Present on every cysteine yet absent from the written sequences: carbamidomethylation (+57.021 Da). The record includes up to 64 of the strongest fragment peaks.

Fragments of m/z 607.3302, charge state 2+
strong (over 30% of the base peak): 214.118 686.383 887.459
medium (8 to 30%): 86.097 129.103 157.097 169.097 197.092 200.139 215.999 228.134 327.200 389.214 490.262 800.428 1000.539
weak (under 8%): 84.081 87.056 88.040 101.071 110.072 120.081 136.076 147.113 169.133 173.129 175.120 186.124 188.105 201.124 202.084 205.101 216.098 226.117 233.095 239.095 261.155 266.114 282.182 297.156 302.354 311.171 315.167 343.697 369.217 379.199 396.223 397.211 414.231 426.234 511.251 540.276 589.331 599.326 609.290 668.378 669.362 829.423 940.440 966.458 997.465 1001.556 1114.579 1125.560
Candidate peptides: {"VNISNPVTGANK": "secure"}
Modifications: none
Matched intensity: 77%
Backbone bonds with an ion: 10 of 11
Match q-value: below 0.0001
Source protein: 40S ribosomal protein S6 (QR46_2617, A0A132NTI8)
Location: 9-20
Taxon: Giardia duodenalis
Stretches of unproven order: G9-A10
Peak annotations:
m/z 147.113: y1
m/z 261.155: y2
m/z 389.214: y4
m/z 490.262: y5
m/z 589.331: y6
m/z 686.383: y7
m/z 343.697: y7 2+
m/z 800.428: y8
m/z 887.459: y9
m/z 1000.539: y10
m/z 1114.579: y11
m/z 214.118: b2
m/z 327.200: b3
m/z 414.231: b4
m/z 129.103: y1-H2O
m/z 315.167: y3-NH3
m/z 668.378: y7-H2O
m/z 669.362: y7-NH3
m/z 197.092: b2-NH3
m/z 396.223: b4-H2O
m/z 397.211: b4-NH3
m/z 511.251: b5-NH3
m/z 186.124: a2
m/z 173.129: int. IS-CO
m/z 200.139: int. NI-CO
m/z 201.124: int. IS
m/z 202.084: int. SN
m/z 228.134: int. NI
m/z 311.171: int. NPV
m/z 426.234: int. PVTGA
m/z 540.276: int. PVTGAN
m/z 84.081: K-NH3 immonium
m/z 86.097: L/I immonium
m/z 87.056: N immonium

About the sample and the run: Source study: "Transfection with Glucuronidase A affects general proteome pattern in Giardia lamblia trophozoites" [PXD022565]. Material from Giardia duodenalis assemblage B was analysed. Sample details: strain: WBC6; material: trophozoites; genotype: wild type (untransfected); medium: modified TYI-S-33. Proteins were digested with trypsin. MS2 spectra: HCD, acquired on Q Exactive HF.